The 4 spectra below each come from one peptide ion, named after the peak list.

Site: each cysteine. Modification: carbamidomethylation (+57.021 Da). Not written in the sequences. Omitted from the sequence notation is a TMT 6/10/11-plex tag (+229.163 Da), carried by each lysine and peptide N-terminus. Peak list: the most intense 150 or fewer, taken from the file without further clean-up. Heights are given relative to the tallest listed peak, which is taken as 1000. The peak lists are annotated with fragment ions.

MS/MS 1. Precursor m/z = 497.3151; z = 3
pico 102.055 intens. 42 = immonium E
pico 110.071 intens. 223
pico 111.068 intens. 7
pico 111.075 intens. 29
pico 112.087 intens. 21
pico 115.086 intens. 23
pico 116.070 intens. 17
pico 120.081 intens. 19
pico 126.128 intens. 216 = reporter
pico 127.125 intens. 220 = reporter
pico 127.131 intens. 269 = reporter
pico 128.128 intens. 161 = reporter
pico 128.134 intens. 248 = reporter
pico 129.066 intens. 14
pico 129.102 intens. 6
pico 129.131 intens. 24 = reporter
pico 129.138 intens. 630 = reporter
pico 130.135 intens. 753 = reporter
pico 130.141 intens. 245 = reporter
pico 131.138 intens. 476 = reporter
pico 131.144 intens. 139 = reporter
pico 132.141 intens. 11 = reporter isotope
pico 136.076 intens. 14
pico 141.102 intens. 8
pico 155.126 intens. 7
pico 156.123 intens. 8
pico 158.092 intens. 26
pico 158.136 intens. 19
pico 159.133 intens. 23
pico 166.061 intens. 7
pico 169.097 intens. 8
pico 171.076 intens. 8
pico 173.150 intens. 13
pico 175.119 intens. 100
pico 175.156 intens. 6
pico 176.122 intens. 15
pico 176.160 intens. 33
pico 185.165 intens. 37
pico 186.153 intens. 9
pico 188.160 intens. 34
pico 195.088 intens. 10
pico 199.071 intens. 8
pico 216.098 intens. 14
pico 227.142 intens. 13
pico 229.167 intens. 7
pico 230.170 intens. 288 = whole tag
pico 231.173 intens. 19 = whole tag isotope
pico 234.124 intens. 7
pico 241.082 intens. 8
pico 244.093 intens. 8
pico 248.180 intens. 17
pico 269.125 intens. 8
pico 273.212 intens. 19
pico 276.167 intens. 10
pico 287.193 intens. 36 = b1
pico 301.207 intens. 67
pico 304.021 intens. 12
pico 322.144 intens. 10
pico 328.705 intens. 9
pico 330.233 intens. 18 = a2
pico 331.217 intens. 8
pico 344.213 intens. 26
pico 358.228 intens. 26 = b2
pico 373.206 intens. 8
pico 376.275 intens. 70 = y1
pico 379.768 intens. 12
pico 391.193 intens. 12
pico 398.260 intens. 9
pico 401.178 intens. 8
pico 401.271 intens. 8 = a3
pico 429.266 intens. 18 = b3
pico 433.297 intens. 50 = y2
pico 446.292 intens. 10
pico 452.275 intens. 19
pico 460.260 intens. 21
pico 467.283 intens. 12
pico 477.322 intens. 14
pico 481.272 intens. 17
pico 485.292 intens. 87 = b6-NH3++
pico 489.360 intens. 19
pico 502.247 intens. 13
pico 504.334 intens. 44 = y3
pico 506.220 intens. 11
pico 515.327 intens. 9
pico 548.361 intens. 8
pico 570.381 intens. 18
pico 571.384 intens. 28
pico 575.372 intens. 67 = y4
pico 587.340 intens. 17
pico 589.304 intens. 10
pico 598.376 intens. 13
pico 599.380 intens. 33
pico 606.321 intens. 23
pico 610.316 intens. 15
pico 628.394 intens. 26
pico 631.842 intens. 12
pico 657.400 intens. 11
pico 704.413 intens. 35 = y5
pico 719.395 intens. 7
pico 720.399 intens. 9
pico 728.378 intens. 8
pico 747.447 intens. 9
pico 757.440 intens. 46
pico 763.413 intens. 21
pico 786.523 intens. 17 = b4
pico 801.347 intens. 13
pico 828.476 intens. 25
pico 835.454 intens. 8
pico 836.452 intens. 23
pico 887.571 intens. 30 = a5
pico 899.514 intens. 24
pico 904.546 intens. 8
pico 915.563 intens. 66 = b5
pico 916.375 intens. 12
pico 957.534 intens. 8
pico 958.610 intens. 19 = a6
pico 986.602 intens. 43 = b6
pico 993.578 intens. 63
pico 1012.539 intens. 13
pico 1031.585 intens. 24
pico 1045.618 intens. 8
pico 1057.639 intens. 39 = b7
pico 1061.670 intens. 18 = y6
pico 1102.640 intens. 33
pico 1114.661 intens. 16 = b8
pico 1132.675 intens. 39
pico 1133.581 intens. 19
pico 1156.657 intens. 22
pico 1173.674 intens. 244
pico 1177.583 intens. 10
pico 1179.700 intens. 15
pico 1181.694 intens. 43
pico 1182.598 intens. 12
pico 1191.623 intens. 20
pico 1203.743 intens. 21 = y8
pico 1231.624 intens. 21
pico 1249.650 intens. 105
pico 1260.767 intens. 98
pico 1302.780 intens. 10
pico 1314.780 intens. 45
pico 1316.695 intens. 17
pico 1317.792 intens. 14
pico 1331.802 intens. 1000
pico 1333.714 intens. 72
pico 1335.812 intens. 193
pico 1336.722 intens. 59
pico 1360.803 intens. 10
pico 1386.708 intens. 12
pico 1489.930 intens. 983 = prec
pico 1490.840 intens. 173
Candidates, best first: {"GAAKEAAGK": "90%"}
Chemical formula: C57[13C]12H119N14[15N]3O18
Precursor mass error: +0.1 ppm
Share of listed intensity explained: 58%

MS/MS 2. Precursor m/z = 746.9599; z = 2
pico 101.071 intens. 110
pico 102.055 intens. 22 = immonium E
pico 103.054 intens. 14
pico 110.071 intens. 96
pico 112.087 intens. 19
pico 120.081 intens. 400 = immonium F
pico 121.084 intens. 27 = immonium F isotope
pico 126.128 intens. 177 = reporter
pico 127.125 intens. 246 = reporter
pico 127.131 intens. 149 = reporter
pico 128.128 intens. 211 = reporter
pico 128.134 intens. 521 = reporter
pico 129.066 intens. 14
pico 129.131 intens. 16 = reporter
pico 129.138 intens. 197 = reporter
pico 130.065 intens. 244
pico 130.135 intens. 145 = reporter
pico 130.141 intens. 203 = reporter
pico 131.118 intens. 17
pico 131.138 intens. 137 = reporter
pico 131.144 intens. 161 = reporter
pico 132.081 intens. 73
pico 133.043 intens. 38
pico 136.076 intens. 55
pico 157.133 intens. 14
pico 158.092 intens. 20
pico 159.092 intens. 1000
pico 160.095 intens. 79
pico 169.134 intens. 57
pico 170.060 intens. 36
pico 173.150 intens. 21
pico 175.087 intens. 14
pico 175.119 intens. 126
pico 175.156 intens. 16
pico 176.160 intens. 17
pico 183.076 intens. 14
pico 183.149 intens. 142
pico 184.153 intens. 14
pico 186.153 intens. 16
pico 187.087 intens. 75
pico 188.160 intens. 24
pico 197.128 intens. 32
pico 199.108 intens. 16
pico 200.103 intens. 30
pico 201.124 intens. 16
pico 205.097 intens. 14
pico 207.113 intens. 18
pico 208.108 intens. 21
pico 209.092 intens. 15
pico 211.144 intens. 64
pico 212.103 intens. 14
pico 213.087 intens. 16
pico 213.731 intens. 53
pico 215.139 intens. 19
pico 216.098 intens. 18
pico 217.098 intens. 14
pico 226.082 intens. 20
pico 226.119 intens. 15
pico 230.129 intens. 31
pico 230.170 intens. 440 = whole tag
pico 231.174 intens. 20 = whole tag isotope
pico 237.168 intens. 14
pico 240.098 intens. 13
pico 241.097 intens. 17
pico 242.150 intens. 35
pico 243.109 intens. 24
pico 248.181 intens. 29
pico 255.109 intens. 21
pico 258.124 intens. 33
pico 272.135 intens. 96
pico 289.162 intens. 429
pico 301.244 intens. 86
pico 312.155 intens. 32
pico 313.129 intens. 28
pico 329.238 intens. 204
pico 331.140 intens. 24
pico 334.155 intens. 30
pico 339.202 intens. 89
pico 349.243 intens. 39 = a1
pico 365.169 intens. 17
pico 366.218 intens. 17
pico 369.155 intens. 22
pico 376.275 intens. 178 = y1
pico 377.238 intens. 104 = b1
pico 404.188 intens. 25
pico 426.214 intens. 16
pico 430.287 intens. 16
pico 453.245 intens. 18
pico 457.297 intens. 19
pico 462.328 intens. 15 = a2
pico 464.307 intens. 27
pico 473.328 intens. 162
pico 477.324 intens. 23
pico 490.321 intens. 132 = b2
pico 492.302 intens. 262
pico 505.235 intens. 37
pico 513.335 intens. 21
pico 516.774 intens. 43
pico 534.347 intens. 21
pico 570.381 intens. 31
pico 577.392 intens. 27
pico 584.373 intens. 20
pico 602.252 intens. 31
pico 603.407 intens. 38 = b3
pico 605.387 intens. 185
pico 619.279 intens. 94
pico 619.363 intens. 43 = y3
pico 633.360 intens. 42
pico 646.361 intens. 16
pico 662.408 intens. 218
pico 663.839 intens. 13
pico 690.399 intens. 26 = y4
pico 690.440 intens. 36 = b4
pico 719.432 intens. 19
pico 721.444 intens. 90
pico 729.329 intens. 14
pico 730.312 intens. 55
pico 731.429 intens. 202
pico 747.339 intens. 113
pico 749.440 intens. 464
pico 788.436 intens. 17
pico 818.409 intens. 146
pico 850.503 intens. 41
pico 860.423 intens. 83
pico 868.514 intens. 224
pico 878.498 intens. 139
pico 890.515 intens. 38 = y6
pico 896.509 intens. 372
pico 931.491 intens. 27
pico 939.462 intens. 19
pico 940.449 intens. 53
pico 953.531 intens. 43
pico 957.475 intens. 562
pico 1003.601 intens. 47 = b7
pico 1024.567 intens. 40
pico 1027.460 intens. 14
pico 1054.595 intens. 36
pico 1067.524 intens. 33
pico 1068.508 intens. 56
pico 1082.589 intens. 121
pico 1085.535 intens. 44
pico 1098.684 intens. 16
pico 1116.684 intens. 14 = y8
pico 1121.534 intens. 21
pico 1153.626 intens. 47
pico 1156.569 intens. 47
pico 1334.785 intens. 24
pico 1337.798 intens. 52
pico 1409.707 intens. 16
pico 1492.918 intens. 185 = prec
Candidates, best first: {"FLLSLAENK": "90%"}
Chemical formula: C64[13C]8H119N13[15N]2O18
Precursor mass error: -0.9 ppm
Share of listed intensity explained: 31%

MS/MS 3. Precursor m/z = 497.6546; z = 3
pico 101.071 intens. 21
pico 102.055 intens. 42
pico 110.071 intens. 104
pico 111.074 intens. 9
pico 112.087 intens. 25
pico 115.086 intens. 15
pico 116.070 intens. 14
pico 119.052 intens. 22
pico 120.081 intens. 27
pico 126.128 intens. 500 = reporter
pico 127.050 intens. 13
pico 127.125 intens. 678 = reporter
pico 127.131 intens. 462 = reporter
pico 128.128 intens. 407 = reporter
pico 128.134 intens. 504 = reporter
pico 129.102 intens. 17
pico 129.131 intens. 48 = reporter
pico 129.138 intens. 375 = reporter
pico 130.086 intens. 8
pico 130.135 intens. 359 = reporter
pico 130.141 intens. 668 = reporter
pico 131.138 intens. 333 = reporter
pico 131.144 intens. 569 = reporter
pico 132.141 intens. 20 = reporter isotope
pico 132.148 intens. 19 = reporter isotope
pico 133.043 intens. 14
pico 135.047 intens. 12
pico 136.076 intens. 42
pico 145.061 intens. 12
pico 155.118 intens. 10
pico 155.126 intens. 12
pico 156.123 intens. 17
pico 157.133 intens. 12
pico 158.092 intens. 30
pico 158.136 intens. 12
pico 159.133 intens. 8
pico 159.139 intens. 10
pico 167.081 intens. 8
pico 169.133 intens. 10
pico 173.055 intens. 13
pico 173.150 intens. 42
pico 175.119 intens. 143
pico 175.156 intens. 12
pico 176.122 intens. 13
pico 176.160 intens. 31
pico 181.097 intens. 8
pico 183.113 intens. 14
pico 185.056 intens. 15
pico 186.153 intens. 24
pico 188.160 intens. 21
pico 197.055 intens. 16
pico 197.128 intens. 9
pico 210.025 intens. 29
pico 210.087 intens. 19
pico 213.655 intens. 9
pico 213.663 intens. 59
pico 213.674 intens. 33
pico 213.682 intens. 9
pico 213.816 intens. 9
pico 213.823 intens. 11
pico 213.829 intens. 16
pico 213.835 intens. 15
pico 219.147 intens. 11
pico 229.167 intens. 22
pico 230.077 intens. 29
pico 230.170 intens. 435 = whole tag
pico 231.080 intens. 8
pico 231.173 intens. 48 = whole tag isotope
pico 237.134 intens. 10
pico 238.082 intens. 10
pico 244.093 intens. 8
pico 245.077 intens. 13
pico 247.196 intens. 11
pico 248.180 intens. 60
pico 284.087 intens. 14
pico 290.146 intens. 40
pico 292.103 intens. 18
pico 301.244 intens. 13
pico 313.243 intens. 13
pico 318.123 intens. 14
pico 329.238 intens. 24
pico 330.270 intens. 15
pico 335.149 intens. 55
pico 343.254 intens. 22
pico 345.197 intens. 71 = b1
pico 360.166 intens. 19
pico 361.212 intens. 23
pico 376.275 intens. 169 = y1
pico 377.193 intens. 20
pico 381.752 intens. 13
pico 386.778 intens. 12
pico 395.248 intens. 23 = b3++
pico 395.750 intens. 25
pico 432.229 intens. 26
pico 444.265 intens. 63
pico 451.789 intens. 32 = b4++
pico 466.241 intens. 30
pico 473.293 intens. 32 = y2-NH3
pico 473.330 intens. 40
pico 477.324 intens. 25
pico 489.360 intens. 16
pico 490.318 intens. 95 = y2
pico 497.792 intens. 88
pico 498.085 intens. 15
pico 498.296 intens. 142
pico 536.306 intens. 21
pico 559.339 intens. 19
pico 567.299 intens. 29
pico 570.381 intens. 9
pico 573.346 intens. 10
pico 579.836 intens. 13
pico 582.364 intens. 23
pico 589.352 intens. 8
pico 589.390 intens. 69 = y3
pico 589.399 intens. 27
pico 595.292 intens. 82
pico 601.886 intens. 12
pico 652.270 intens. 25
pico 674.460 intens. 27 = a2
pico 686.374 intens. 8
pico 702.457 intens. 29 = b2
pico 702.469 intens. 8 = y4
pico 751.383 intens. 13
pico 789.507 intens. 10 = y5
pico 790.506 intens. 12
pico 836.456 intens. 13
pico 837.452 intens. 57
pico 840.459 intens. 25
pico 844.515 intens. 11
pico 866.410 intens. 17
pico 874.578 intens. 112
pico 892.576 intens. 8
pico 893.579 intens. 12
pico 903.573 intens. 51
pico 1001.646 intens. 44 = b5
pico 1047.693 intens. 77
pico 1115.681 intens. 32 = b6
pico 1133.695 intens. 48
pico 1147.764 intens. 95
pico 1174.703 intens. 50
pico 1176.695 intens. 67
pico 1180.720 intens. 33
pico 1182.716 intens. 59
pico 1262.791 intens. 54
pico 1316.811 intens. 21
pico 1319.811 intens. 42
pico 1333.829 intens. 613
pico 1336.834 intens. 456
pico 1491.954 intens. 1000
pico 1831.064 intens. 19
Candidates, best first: {"DKSLVNK": "85%", "SKDIVNK": "5%"}
More than one peptide fits the precursor and some of the fragments.
Chemical formula: C58[13C]12H122N13[15N]3O18
Precursor mass error: -1.1 ppm
Share of listed intensity explained: 53%

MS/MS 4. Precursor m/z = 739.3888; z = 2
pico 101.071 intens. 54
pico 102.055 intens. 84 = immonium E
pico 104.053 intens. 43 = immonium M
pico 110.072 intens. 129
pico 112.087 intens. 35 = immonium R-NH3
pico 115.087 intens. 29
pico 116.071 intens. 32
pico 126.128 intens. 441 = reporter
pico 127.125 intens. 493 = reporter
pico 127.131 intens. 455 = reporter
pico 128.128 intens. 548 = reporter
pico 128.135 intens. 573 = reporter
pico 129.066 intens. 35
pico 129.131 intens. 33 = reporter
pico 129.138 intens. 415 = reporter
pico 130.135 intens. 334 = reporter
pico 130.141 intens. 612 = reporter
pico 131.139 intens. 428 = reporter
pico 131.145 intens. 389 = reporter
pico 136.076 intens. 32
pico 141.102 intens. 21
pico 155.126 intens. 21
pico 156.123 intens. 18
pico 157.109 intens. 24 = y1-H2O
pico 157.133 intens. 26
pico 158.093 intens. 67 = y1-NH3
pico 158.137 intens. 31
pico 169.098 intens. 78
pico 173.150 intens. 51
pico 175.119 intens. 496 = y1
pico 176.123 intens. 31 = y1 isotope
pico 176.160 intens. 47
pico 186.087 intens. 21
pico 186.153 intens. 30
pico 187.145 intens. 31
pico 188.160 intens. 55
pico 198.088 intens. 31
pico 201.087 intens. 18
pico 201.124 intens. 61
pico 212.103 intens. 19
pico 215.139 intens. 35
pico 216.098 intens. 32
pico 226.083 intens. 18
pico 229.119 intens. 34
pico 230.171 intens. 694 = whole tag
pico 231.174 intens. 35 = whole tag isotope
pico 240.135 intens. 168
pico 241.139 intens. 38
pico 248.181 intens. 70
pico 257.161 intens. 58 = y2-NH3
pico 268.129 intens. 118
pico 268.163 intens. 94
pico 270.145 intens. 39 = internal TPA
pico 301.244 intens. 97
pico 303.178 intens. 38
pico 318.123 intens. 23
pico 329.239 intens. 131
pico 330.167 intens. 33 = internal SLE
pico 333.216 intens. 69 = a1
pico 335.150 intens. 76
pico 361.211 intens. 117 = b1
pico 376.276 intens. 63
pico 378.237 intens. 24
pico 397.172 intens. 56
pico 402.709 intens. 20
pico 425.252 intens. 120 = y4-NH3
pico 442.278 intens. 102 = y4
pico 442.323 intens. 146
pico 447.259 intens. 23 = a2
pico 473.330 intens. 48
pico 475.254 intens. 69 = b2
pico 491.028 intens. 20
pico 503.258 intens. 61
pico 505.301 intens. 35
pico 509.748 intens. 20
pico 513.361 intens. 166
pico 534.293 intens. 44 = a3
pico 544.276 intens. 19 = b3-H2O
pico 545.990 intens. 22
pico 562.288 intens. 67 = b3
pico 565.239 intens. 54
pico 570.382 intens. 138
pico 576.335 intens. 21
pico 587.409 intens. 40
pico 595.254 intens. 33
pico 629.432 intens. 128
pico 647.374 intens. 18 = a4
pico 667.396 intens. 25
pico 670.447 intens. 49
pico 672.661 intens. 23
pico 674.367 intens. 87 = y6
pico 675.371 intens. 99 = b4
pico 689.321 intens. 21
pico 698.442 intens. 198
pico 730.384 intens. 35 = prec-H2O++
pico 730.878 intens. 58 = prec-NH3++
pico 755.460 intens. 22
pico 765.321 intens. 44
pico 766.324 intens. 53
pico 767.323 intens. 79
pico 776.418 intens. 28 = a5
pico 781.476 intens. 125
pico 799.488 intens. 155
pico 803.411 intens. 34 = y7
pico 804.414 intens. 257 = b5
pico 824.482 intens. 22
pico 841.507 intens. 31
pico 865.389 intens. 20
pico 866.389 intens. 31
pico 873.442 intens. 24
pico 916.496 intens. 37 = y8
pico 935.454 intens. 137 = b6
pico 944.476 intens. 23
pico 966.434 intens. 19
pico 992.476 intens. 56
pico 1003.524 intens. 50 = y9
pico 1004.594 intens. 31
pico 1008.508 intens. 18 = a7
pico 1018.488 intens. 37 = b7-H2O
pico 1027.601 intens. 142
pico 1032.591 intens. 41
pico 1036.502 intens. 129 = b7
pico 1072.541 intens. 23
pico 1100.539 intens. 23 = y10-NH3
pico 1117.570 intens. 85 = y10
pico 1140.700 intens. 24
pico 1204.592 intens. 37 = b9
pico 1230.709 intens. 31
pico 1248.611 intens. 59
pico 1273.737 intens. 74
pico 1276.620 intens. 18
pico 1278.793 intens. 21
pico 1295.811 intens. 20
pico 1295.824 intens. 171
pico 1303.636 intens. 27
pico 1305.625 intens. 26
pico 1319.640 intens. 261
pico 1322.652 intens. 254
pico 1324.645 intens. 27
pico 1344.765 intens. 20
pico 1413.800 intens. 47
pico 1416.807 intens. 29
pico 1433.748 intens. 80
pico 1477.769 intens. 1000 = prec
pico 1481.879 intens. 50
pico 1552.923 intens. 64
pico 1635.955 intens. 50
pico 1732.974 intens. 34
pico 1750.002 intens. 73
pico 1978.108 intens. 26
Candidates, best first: {"MNSLEMTPAVR": "99%"}
Chemical formula: C59[13C]4H109N16[15N]O19S2
Precursor mass error: -0.1 ppm
Share of listed intensity explained: 62%

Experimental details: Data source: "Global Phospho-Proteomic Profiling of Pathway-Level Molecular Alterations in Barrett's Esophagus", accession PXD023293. The analysed material came from Homo sapiens. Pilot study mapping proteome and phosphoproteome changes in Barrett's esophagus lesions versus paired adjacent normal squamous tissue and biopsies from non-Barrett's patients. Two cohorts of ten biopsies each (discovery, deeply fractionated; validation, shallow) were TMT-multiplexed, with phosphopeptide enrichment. Biopsies lysed in 8 M urea, homogenized, reduced/alkylated, trypsin digested, TMT-11plex labelled and pooled; offline reverse-phase fractionation (discovery cohort); TiO2 phosphopeptide enrichment; Easy nLC 1200 nanoflow LC on Q Exactive HF-X, HCD; MaxQuant search. Proteolysis: trypsin. Spectrometer: Q Exactive HF-X. Fragment peaks have been charge-reduced to 1+ wherever their charge could be determined.